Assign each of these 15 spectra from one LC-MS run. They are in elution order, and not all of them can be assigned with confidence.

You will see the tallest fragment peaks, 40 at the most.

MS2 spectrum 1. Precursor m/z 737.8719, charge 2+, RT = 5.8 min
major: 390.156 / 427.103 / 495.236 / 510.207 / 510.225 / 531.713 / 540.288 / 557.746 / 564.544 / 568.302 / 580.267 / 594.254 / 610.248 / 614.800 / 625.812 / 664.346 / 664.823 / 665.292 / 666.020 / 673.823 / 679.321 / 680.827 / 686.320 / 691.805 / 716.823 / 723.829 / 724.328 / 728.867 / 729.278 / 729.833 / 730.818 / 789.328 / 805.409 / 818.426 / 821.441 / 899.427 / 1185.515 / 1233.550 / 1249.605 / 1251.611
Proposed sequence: KPHNVMIDHQQK, about even, 55%
Peaks accounted for: y4 540.29, y7 899.43, y10 1249.61, y11++ 673.82, b11++ 664.82, precursor-H2O++ 728.87

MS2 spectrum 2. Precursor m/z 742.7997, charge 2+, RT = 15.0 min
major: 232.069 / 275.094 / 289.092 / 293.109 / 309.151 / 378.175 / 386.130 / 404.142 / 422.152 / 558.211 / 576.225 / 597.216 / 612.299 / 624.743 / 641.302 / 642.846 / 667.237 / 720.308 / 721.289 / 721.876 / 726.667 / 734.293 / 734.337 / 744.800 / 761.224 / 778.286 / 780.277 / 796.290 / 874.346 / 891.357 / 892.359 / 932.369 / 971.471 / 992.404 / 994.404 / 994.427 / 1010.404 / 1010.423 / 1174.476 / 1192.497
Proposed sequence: unknown

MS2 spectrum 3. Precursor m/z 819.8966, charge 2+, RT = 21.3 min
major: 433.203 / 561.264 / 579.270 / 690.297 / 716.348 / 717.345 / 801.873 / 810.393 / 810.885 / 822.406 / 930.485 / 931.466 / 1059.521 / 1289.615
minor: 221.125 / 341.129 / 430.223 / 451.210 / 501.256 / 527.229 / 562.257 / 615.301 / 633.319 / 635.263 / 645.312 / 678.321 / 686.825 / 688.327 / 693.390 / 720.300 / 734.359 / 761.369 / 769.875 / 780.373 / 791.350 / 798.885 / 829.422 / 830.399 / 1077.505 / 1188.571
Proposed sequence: unknown

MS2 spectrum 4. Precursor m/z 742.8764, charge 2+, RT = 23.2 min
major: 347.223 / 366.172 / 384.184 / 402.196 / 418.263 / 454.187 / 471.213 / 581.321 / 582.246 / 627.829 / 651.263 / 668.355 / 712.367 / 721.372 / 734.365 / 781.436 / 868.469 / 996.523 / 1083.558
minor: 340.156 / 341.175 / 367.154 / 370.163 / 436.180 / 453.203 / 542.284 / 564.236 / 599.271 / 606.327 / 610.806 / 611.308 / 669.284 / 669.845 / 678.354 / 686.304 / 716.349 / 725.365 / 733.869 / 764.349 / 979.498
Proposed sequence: ETK[+43.0058]SQSLSYASLK, highly likely, 90%
Modified residues: carbamylation on K3
Theoretical neutral mass: 1483.7518 Da
Peaks accounted for: y3 347.22, y4 418.26, y5 581.32, y6 668.36, y7 781.44, y8 868.47, y9 996.52, y10 1083.56, y10++ 542.28, y11++ 627.83, y12++ 678.35, b3 402.20, y9-NH3 979.50, y12-NH3++ 669.85, b3-H2O 384.18, b4-H2O 471.21, b5-H2O 599.27, b6-H2O 686.30, precursor-H2O++ 733.87, precursor-NH3++ 734.37

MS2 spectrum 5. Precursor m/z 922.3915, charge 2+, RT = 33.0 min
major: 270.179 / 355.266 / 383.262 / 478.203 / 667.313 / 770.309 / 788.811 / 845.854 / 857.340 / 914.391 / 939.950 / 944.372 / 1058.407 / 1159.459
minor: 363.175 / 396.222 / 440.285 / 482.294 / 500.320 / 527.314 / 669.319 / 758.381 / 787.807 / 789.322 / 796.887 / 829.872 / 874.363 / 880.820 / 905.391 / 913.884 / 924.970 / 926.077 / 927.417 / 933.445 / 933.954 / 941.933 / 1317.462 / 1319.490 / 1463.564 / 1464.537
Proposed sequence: VGLIGSC[+57.0215]T[-18.0106]NSSYEDM[+15.9949]GR, less likely, 10%; or VGLIGSC[+57.0215]TNSS[-18.0106]YEDM[+15.9949]GR, less likely, 5%; or VGLIGSC[+57.0215]TNS[-18.0106]SYEDM[+15.9949]GR, less likely, 5%; or VGLIGSC[+57.0215]TNSSYED[-18.0106]M[+15.9949]GR, less likely, 5%
Peaks accounted for (best match): y11 1317.46, y14++ 787.81, b3 270.18, b4 383.26, b5 440.29, b6 527.31, a4 355.27, precursor-NH3++ 913.88

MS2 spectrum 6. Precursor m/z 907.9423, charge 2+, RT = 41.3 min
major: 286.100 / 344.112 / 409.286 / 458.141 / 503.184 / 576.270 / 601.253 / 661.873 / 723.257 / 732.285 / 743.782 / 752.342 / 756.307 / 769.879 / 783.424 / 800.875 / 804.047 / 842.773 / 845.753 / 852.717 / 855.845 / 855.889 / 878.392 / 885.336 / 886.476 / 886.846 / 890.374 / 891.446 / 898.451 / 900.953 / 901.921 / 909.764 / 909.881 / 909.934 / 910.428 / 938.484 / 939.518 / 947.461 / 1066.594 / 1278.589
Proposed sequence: YLDDNQKPPVGEGLNR, about even, 60%; or GEGSAQAGRGGAGAGAGGRGGR via the M+1 peak, less likely, 15%
Peaks accounted for (best match): y10 1066.59, y14++ 769.88, b6-NH3 732.29

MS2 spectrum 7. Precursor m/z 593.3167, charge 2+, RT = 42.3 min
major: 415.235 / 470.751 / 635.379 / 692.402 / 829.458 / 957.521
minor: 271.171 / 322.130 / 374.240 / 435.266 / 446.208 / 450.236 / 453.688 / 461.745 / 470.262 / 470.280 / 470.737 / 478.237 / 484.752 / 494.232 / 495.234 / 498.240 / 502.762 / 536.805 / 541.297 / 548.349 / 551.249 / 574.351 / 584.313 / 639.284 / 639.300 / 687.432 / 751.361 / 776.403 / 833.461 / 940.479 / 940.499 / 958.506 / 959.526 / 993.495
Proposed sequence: DLQHGSLFLR, almost certain, 99%
Modified residues: none
Theoretical neutral mass: 1184.6302 Da
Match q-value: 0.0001
Termini: one end was not made by the enzyme
Peaks accounted for: y3 435.27, y4 548.35, y5 635.38, y6 692.40, y7 829.46, y7++ 415.24, y8 957.52, b4 494.23, b5 551.25, b7 751.36, y2-NH3 271.17, y8-NH3 940.50, y8-H2O++ 470.26, y8-NH3++ 470.75, b9-H2O 993.50, precursor-H2O++ 584.31, LFL internal 374.24

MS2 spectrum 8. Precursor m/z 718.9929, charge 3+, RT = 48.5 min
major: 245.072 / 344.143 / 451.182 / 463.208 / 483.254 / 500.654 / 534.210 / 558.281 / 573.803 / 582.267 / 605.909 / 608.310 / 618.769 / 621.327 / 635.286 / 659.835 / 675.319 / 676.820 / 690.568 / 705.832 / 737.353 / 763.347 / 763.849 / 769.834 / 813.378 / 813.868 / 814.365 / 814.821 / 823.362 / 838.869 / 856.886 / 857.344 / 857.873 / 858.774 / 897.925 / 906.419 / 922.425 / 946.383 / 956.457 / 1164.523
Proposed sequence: DEVVSTDFVGDSHSSIFDAK, highly likely, 90%
Modified residues: none
Theoretical neutral mass: 2153.9753 Da
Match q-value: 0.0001
Termini: one end was not made by the enzyme
Peaks accounted for: y11++ 582.27, y15++ 813.38, y16++ 856.89, y17++ 906.42, b2 245.07, b3 344.14, STDF internal 451.18

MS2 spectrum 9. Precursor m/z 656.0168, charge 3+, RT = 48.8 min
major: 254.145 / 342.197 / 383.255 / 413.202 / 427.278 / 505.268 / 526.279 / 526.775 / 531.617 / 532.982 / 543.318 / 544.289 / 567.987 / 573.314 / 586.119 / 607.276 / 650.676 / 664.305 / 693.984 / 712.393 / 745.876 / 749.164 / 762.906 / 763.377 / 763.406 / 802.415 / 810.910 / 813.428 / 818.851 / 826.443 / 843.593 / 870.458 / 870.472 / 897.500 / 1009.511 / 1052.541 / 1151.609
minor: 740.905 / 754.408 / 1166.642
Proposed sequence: LDITTLTGVPEEHIK[+43.0058]TR, less likely, 35%
Peaks accounted for: y6 826.44, y8 1052.54, y8++ 526.78, y9 1151.61, b3 342.20, b5 544.29, y4-NH3 543.32, b5-H2O 526.28

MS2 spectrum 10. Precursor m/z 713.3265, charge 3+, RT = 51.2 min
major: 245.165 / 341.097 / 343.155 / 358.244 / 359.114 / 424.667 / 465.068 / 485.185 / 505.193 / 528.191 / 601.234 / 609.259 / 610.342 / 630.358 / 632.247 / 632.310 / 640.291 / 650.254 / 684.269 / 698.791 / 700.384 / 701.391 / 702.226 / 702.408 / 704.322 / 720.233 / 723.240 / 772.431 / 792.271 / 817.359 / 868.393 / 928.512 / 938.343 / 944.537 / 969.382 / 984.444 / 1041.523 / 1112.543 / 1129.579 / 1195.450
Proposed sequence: AAFAEC[+57.0215]C[+57.0215]QAADK[+43.0058]AAC[+57.0215]LLPK, about even, 40%
Peaks accounted for: y5 630.36, y6 701.39, y7 772.43, b6 650.25, b8 938.34, b11 1195.45, y9-NH3 1041.52, b6-H2O 632.25, b7-H2O 792.27

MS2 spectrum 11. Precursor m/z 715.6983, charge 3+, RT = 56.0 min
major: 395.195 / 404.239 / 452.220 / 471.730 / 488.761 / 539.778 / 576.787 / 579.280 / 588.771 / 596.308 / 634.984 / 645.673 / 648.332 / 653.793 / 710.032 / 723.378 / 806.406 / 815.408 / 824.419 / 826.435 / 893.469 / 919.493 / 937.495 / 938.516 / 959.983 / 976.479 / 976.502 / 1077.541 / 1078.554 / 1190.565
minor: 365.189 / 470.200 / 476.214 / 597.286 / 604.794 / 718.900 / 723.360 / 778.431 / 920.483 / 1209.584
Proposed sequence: NLHSITGTLMTDT[-18.0106]QFVSAVK, less likely, 25%; or NLHSITGTLMTD[-18.0106]TQFVSAVK, less likely, 15%
Peaks accounted for (best match): y4 404.24, y7 778.43, y9 976.50, y9++ 488.76, y10 1077.54, y11++ 604.79, b3 365.19, b4 452.22, b7 723.38, b8 824.42, b9 937.50, y11-H2O 1190.57, b6-H2O 648.33, b8-H2O 806.41, b9-H2O 919.49, b9-NH3 920.48, b11-NH3++ 576.79, precursor-NH3+++ 710.03, y10 iso1 1078.55

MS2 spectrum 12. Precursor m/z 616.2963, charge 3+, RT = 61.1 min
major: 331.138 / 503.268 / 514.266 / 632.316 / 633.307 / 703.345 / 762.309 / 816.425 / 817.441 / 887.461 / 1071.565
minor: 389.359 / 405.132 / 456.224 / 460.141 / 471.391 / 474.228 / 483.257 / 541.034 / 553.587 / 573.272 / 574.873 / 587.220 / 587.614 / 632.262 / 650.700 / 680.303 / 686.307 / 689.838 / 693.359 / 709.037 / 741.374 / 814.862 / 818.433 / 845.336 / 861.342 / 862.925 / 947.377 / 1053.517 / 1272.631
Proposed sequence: AVC[+57.0215]MLSNT[-18.0106]TAIAEAWAR, about even, 40%; or AVC[+57.0215]MLSNTT[-18.0106]AIAEAWAR, about even, 40%; or AVC[+57.0215]MLS[-18.0106]NTTAIAEAWAR, less likely, 10%
Peaks accounted for (best match): y4 503.27, y5 632.32, y6 703.35, y7 816.43, y8 887.46, y10 1071.57, y12 1272.63, y13++ 693.36, b3 331.14, y6-NH3 686.31

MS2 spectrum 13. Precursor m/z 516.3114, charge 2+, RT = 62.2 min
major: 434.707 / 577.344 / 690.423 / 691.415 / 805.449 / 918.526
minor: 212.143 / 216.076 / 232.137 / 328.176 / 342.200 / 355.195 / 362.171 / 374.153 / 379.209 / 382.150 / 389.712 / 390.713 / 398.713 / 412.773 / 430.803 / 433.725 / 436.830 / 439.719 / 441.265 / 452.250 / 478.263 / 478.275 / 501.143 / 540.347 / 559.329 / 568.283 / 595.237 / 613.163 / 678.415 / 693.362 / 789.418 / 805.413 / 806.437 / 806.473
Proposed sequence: LLDLVVFGR, almost certain, 99%
Modified residues: none
Theoretical neutral mass: 1030.6175 Da
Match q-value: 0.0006
Termini: one end was not made by the enzyme
Peaks accounted for: y2 232.14, y3 379.21, y4 478.28, y5 577.34, y6 690.42, y7 805.45, y8 918.53, b3 342.20, LDLV internal 441.27

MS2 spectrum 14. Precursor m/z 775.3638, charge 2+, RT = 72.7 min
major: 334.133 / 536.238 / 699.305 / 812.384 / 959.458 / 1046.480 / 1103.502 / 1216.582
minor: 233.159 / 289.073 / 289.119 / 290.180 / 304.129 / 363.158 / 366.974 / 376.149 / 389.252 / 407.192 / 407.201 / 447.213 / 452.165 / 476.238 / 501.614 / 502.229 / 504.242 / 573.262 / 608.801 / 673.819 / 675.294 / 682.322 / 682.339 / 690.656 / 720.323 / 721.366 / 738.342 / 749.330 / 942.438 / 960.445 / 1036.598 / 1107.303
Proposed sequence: DAFLGSFLYEYS[-18.0106]R, more likely than not, 80%; or DAFLGSFLYE[-18.0106]YSR, less likely, 5%
Peaks accounted for (best match): y3 407.20, y4 536.24, y5 699.31, y6 812.38, y7 959.46, y8 1046.48, y9 1103.50, y10 1216.58, y10++ 608.80, y11++ 682.34, b3 334.13, b4 447.21, b5 504.24, b7 738.34, y7-NH3 942.44, y11-NH3++ 673.82, b6-H2O 573.26, b7-H2O 720.32

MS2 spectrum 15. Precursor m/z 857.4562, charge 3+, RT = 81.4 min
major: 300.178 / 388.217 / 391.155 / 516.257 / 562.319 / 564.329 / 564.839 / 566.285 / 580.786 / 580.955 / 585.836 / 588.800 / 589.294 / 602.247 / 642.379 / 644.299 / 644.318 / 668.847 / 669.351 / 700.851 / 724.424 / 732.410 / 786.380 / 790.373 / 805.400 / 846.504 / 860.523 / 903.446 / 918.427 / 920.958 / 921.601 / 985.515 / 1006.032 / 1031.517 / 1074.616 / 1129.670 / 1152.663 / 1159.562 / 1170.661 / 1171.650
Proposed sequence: QFQSQLADLQQLPDILKITEAK[+43.0058], less likely, 35%
Peaks accounted for: y6 732.41, y10 1170.66, y10++ 585.84, y11++ 642.38, b8 918.43, b9 1031.52, b10 1159.56, y10-H2O 1152.66, b5-NH3 602.25, b7-NH3 786.38

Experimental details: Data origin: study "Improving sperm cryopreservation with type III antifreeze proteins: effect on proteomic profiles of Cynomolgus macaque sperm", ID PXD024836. The study asks how antifreeze protein III (AFP III) protects cynomolgus macaque sperm during cryopreservation. Sperm proteomes of three groups were compared: fresh sperm, sperm frozen-thawed without AFP III, and sperm frozen-thawed with 0.1 µg/ml AFP III. Washed sperm were sonicated in lysis buffer, and protein was quantified by BCA and digested with trypsin. Peptides were separated on a 25 cm C18 column with a nanoElute UHPLC and analysed label-free on a timsTOF Pro in PASEF mode. Recorded for this sample: organism: Macaca fascicularis; material: sperm. The proteins were cleaved with trypsin. MS instrument: timsTOF Pro.